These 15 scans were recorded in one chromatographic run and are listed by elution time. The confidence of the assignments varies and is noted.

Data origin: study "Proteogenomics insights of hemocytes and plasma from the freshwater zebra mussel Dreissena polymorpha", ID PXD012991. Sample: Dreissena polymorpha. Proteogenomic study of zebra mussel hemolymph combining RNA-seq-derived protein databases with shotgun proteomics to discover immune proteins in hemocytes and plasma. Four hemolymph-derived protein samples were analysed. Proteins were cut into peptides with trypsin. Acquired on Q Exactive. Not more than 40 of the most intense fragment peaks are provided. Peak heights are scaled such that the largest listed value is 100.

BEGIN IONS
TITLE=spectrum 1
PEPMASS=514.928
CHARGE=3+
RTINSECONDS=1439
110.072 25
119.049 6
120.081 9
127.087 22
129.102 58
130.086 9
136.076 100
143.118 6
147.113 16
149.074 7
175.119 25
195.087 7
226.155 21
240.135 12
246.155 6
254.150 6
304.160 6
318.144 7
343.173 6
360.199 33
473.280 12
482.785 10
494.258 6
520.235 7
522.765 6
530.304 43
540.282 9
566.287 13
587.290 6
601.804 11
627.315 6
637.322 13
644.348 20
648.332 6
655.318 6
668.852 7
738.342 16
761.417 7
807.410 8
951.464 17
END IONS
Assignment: [Carbamyl]-YKEKGSYNGLNAR
P(correct): 50%
Runners-up: YK[Carbamyl]EKGSYNGLNAR (confidence 35%)
The fragments leave the site open.
Fragment ions, assuming the first: 175.119 is y1, 246.155 is y2, 360.199 is y3, 473.280 is y4, 530.304 is y5, 644.348 is y6, 807.410 is y7, 951.464 is y9, 540.282 is y10^2+, 668.852 is y12^2+, 343.173 is y3-NH3, 627.315 is y6-NH3, 318.144 is b2-NH3, 136.076 is imm(Y)

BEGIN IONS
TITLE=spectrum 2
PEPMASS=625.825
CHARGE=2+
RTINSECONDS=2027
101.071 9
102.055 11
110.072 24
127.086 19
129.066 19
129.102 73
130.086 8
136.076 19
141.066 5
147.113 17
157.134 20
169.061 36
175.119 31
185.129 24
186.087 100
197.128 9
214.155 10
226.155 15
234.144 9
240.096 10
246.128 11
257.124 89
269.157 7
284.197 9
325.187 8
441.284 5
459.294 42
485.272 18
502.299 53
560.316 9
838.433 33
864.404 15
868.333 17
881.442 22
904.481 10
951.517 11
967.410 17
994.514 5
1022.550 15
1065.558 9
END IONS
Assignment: GQAITYDPK[Carbamyl]SK
P(correct): 80%
Fragment ions: 147.113 is y1, 234.144 is y2, 502.299 is y4, 881.442 is y7, 994.514 is y8, 1065.558 is y9, 186.087 is b2, 257.124 is b3, 129.102 is y1-H2O, 130.086 is y1-NH3, 485.272 is y4-NH3, 864.404 is y7-NH3, 169.061 is b2-NH3, 240.096 is b3-NH3, 157.134 is int AI-CO, 185.129 is int AI, 101.071 is imm(Q), 136.076 is imm(Y)

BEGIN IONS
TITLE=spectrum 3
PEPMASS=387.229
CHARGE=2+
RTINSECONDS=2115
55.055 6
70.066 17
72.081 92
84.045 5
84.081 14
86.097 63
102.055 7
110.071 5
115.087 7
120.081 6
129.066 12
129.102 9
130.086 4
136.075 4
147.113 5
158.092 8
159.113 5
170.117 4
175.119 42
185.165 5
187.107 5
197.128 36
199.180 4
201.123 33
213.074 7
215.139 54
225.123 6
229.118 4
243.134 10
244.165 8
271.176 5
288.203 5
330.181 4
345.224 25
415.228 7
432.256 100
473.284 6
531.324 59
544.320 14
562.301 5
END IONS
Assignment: unassigned

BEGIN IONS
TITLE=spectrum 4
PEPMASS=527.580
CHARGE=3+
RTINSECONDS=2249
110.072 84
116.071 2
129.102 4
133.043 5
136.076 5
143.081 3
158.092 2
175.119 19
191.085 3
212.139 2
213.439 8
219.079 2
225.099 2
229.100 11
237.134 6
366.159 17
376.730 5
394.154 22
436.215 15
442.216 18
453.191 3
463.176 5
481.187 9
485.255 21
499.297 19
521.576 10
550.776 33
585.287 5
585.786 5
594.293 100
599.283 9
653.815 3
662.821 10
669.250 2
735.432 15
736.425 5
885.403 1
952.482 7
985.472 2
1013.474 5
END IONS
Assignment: C[Pyro-carbamidomethyl]LHSMGC[Carbamidomethyl]PRPVQR
P(correct): 75%
Fragment ions: 175.119 is y1, 499.297 is y4, 376.730 is y6^2+, 485.255 is y8^2+, 550.776 is y9^2+, 594.293 is y10^2+, 662.821 is y11^2+, 442.216 is y11^3+, 394.154 is b3, 481.187 is b4, 669.250 is b6, 158.092 is y1-NH3, 735.432 is y6-NH3, 952.482 is y8-NH3, 585.287 is y10-H2O^2+, 653.815 is y11-H2O^2+, 463.176 is b4-H2O, 229.100 is a2, 366.159 is a3, 453.191 is a4, 521.576 is precursor-H2O^3+, 191.085 is int SM-CO, 219.079 is int SM, 225.099 is int HS, 110.072 is imm(H), 133.043 is imm(C(cam)), 585.786 is y10-H2O^2+ iso1

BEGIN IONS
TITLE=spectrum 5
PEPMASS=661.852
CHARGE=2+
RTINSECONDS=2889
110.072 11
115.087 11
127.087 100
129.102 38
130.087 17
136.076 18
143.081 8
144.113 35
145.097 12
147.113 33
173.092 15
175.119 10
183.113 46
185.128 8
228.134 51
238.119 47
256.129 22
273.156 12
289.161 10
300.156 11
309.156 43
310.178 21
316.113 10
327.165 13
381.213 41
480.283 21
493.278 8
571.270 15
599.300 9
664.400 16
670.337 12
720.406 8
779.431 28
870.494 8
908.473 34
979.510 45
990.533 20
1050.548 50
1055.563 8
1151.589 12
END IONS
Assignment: K[Carbamyl]TAAEDALVAYK
P(correct): 85%
Formula: C58H95N15O20; Order taken from the database: A7-L8
Fragment ions: 147.113 is y1, 310.178 is y2, 381.213 is y3, 480.283 is y4, 664.400 is y6, 779.431 is y7, 908.473 is y8, 979.510 is y9, 1050.548 is y10, 1151.589 is y11, 273.156 is b2, 129.102 is y1-H2O, 130.087 is y1-NH3, 256.129 is b2-NH3, 327.165 is b3-NH3, 144.113 is a1, 115.087 is int AA-CO, 143.081 is int AA, 145.097 is int TA-CO, 173.092 is int TA, 185.128 is int AL, 300.156 is int DAL, 316.113 is int AED, 136.076 is imm(Y)

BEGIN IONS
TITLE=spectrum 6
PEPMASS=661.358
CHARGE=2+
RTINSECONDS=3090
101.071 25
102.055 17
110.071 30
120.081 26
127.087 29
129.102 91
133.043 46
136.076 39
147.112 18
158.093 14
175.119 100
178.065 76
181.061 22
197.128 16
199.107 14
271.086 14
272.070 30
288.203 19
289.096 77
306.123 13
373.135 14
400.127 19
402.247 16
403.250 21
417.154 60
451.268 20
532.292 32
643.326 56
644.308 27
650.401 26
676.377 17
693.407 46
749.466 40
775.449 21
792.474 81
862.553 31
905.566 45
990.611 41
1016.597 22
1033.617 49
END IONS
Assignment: C[Carbamidomethyl]QQIVAK[Carbamyl]YIR
P(correct): 90%
Formula: C57H96N18O16S; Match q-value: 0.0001; Order taken from the database: C1-Q2, A6-K7
Fragment ions: 175.119 is y1, 288.203 is y2, 451.268 is y3, 693.407 is y5, 792.474 is y6, 905.566 is y7, 1033.617 is y8, 289.096 is b2, 417.154 is b3, 158.093 is y1-NH3, 676.377 is y5-NH3, 775.449 is y6-NH3, 1016.597 is y8-NH3, 271.086 is b2-H2O, 272.070 is b2-NH3, 400.127 is b3-NH3, 133.043 is a1, 101.071 is imm(Q), 136.076 is imm(Y)

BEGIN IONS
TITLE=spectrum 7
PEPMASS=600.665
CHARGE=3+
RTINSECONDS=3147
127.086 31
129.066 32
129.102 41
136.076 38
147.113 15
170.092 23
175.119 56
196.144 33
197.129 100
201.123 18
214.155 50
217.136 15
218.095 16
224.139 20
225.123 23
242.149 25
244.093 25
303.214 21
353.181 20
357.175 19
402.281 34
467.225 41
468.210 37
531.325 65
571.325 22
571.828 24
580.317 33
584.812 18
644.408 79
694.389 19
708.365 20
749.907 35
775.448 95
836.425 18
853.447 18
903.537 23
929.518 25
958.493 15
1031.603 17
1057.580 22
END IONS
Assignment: no confident match

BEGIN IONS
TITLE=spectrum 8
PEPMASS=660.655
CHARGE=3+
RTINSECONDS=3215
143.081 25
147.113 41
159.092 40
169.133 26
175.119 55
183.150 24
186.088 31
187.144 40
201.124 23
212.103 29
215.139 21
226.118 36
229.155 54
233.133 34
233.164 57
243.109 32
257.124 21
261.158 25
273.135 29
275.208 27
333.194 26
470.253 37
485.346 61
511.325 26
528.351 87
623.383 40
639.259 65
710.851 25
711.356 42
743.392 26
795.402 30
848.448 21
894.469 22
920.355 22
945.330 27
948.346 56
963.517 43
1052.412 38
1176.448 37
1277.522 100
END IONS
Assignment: DNRDGTC[Carbamidomethyl]EVEYIPIK[Carbamyl]K
P(correct): 30%
Fragment ions: 147.113 is y1, 528.351 is y4, 948.346 is b8, 1176.448 is b10, 511.325 is y4-NH3, 920.355 is a8

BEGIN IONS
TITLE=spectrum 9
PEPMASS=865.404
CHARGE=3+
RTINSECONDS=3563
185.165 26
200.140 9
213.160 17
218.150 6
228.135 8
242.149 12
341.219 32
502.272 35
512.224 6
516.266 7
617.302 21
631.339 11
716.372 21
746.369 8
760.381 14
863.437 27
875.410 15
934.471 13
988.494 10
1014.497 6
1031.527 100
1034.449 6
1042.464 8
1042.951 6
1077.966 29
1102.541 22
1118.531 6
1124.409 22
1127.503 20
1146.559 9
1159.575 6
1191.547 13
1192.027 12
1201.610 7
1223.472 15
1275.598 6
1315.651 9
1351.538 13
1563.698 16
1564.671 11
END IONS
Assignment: VLQVAQQEAENSEDPAFVDNVNR + a sodium ion in place of a proton (+21.982 Da) (site open)
P(correct): 90%
Fragment ions: 502.272 is y4, 617.302 is y5, 716.372 is y6, 863.437 is y7, 934.471 is y8, 1031.527 is y9, 516.266 is y9^2+, 1146.559 is y10, 1275.598 is y11, 1042.464 is y18^2+, 1077.966 is y19^2+, 1127.503 is y20^2+, 1191.547 is y21^2+, 213.160 is b2, 341.219 is b3, 1118.531 is b10, 1563.698 is b14, 1014.497 is y9-NH3, 185.165 is a2, 200.140 is int QV-CO, 228.135 is int QV, 242.149 is int LQ

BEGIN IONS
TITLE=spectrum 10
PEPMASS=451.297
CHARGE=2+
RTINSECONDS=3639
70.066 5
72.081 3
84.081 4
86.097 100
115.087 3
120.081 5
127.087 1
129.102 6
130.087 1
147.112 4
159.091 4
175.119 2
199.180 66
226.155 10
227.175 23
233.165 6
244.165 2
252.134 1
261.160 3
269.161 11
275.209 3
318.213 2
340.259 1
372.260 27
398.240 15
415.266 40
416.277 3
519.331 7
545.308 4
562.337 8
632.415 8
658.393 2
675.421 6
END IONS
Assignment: LILFPK[Carbamyl]K
P(correct): 90%
Formula: C45H76N10O9; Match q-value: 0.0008; Order taken from the database: none
Fragment ions: 147.112 is y1, 318.213 is y2, 415.266 is y3, 562.337 is y4, 675.421 is y5, 227.175 is b2, 340.259 is b3, 129.102 is y1-H2O, 130.087 is y1-NH3, 398.240 is y3-NH3, 545.308 is y4-NH3, 658.393 is y5-NH3, 199.180 is a2, 233.165 is int LF-CO, 261.160 is int LF, 269.161 is int PK[Carbamyl], 70.066 is imm(P), 84.081 is imm(K-NH3), 86.097 is imm(L/I), 120.081 is imm(F)

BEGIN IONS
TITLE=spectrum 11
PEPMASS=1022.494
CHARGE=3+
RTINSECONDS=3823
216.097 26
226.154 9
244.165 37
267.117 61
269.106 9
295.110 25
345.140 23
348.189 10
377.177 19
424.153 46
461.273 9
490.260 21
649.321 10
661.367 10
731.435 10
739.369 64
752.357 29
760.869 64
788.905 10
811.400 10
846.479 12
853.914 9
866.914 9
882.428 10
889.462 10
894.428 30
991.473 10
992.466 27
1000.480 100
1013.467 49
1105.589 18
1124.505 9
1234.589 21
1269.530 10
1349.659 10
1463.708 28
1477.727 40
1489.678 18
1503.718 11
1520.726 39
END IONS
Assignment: unknown

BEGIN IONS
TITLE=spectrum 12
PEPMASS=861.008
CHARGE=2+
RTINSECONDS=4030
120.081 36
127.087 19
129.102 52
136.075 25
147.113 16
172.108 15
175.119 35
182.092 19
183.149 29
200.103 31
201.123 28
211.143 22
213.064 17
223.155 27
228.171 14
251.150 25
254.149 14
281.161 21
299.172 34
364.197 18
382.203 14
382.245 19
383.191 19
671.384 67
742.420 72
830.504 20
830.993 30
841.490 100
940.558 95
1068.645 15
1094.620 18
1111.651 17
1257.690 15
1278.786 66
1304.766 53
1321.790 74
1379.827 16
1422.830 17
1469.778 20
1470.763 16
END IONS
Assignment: QAVTPLK[Carbamyl]VVAPNTALR
P(correct): 90%
Formula: C76H133N23O22; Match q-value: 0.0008; Order taken from the database: Q1-A2, P5-L6, P11-L15
Fragment ions: 175.119 is y1, 671.384 is y6, 742.420 is y7, 841.490 is y8, 940.558 is y9, 1111.651 is y10, 1321.790 is y12, 1422.830 is y13, 200.103 is b2, 299.172 is b3, 1304.766 is y12-NH3, 182.092 is b2-H2O, 281.161 is b3-H2O, 383.191 is b4-NH3, 172.108 is a2, 183.149 is int PL-CO, 201.123 is int VT, 211.143 is int PL, 382.245 is int PLK[Carbamyl]

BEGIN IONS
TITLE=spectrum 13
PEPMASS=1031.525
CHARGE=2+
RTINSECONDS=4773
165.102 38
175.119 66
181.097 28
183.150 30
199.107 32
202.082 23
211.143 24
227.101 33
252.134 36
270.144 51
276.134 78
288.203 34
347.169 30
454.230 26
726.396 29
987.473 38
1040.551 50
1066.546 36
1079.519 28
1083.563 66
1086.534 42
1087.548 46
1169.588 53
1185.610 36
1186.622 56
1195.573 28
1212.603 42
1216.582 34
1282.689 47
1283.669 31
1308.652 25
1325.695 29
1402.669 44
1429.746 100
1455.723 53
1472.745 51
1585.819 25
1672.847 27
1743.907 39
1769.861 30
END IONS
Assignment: no reliable match

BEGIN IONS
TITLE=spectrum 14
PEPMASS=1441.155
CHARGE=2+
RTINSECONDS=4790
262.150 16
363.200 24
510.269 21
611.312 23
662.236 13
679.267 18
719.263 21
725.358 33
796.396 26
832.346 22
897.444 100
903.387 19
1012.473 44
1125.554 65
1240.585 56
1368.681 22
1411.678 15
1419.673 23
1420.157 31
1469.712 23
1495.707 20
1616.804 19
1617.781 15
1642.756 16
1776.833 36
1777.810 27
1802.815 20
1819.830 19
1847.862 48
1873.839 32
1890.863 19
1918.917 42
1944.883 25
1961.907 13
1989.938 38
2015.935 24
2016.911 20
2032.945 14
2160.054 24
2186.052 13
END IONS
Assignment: no reliable match

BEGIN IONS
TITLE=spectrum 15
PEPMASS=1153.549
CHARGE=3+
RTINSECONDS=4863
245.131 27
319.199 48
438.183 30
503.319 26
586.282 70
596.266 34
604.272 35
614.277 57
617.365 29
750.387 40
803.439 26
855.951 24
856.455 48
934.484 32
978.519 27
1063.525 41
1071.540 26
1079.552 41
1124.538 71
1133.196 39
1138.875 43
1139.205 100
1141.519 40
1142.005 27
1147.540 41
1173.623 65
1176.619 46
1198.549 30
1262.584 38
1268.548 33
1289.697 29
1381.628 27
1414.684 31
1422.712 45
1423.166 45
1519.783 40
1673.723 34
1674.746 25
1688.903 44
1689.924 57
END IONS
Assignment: LMMTHPDQGEQIYEHQTEILEMWNALTAK with an M+1 precursor
P(correct): 95%
Formula: C151H233N39O48S3; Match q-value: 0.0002; Order taken from the database: L1-M2, M3-H5, P6-Q11, Y13-E14, H15-Q16, T17-E18, A25-L26, T27-K29
Fragment ions: 319.199 is y3, 503.319 is y5, 617.365 is y6, 803.439 is y7, 934.484 is y8, 1063.525 is y9, 1176.619 is y10, 1289.697 is y11, 1519.783 is y13, 245.131 is b2, 614.277 is b5, 1268.548 is b11, 1381.628 is b12, 1673.723 is b14, 1141.519 is b19^2+, 1262.584 is b21^2+, 596.266 is b5-H2O, 586.282 is a5, 1147.540 is precursor-NH3^3+